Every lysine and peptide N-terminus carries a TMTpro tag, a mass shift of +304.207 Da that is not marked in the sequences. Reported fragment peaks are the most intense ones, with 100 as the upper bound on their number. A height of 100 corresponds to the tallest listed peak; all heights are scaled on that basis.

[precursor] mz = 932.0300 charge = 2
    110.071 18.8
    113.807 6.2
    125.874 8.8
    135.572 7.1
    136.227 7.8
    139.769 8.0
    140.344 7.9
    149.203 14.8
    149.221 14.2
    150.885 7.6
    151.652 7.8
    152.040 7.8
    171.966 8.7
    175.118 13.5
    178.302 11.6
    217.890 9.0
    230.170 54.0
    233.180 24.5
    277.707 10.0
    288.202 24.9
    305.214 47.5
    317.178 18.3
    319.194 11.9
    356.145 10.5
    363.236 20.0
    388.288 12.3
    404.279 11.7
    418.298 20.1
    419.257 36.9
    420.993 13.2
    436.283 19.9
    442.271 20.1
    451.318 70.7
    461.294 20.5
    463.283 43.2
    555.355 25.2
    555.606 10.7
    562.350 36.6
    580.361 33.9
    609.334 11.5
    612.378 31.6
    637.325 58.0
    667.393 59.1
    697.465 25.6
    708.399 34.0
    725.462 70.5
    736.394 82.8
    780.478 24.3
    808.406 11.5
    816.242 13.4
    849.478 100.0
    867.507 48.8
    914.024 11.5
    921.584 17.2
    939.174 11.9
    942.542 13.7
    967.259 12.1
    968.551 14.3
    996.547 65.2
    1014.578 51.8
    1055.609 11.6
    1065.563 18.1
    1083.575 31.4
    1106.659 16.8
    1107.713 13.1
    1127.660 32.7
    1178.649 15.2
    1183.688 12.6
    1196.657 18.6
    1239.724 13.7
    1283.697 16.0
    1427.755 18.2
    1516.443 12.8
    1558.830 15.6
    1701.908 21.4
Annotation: y1 +K 451.318 | y2 +E 580.361 | y3 +S 667.393 | y4 +L 780.478 | y5 +S 867.507 | y6 +F 1014.578 | y7 +L 1127.660 | b1 +N 419.257 | b2 +W(diox) 637.325 | b3 +V 736.394 | b4 +L 849.478 | b5 +F 996.547 | b6 +S 1083.575 | b7 +L 1196.657 | b8 +S 1283.697 | y2-18 562.350 | b6-18 1065.563 | b7-18 1178.649 | a2 609.334 | a3 708.399 | a5 968.551 | whole tag 305.214
Top hit: NW(diox)VLFSLSEK
Assignment confidence: probable, 90%
PTMs: dioxidation on W2
Theoretical neutral mass: 1862.0435 Da
Protein match: Mannose-binding protein C (Mbl2, P41317)
Residues: 120-129
Organism: Mus musculus

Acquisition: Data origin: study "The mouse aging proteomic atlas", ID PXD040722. Derived from Mus musculus. The sample: strain: C57BL/6J; genotype: wild type; mixed in run: ages 6, 15, 24 and 30 months. The proteins were cleaved with trypsin. Note that the instrument was Orbitrap Fusion Lumos.